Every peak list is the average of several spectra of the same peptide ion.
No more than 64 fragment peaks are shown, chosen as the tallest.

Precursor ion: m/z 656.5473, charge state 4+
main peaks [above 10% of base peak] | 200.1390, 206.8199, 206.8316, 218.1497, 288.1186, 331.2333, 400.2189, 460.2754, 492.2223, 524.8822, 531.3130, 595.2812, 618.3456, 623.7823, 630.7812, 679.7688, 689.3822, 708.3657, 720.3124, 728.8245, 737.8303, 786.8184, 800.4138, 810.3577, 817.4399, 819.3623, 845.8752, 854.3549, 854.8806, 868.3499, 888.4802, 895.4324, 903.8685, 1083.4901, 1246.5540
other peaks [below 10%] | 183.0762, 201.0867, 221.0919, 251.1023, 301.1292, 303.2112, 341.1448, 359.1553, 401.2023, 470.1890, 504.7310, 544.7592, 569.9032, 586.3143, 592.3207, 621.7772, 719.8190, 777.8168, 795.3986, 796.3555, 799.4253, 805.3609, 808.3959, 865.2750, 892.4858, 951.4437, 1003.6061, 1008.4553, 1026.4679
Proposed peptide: KAEEHISS[Phospho]SHGDVDYAQASAELAK
Estimated confidence: 50%
Other possibilities: KAEEHISSS[Phospho]HGDVDYAQASAELAK - 35%; KAEEHIS[Phospho]SSHGDVDYAQASAELAK - 10%
Positional isomers that this scan does not fully resolve.
Source protein: ATP synthase epsilon chain (atpC, P0A6E6)
Location: 101-124
Protein's organism: Escherichia coli
Peaks accounted for (first sequence): 218.1497 y2+, 331.2333 y3+, 460.2754 y4+, 531.3130 y5+, 618.3456 y6+, 689.3822 y7+, 817.4399 y8+, 888.4802 y9+, 200.1390 b2+, 595.2812 b5+, 708.3657 b6+, 795.3986 b7+, 679.7688 b12++, 786.8184 b14++, 524.8822 b14+++, 868.3499 b15++, 903.8685 b16++, 799.4253 y8-H2O+, 800.4138 y8-NH3+, 400.2189 y8-H2O++, 951.4437 b9-H3PO4+, 544.7592 b10-H3PO4++, 630.7812 b12-H3PO4++, 737.8303 b14-H3PO4++, 777.8168 b14-H2O++, 819.3623 b15-H3PO4++, 854.8806 b16-H3PO4++, 183.0762 internal AE-H2O, 201.0867 internal AE, 288.1186 internal SAE, 359.1553 internal ASAE, 401.2023 internal SAEL

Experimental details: In terms of species, the sample is from Escherichia coli. The experiment used HCD for fragmentation.